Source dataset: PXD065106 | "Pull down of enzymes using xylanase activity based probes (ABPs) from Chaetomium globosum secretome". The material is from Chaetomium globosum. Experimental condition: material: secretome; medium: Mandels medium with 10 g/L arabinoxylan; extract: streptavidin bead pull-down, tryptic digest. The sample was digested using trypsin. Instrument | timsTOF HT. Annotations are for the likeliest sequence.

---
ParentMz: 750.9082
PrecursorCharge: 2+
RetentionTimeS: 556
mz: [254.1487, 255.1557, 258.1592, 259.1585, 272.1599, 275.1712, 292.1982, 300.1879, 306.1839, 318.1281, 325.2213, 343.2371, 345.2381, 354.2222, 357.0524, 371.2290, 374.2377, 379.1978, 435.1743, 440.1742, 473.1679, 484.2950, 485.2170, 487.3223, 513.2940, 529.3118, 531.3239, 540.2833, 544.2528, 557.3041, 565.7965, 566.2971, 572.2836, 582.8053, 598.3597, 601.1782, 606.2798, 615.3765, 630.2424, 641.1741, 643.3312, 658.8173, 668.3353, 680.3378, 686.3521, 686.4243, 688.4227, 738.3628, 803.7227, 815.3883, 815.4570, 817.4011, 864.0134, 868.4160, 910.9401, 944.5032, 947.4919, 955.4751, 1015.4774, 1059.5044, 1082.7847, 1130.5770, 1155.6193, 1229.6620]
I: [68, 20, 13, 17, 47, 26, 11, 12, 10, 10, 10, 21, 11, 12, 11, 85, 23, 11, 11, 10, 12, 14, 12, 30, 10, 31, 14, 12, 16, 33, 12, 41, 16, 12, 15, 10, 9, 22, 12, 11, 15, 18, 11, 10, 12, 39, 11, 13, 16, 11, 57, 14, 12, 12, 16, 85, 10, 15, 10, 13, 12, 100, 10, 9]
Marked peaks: {"254.1487": "b(3)-H2O+", "272.1599": "b(3)+", "275.1712": "y(3)+", "371.2290": "b(4)+", "374.2377": "y(4)+", "487.3223": "y(5)+", "529.3118": "a(5)+", "557.3041": "b(5)+", "565.7965": "y(10)++", "598.3597": "y(6)-NH3+", "615.3765": "y(6)+", "668.3353": "b(6)-H2O+", "686.3521": "b(6)+", "686.4243": "y(7)+", "815.3883": "b(7)+", "815.4570": "y(8)+", "868.4160": "b(8)-H2O+", "944.5032": "y(9)+", "1130.5770": "y(10)+", "1229.6620": "y(11)+"}
Suggested sequence: ASLVWEEAQIVAGK - confident
Modifications: none; Chemical formula: C68H109N17O21; Mass error: +2.3 ppm; Share of listed intensity explained: 55%; Source protein: Catalase (CHGG_02976, Q2H9X8); Residues: 260-273; Organism: Chaetomium globosum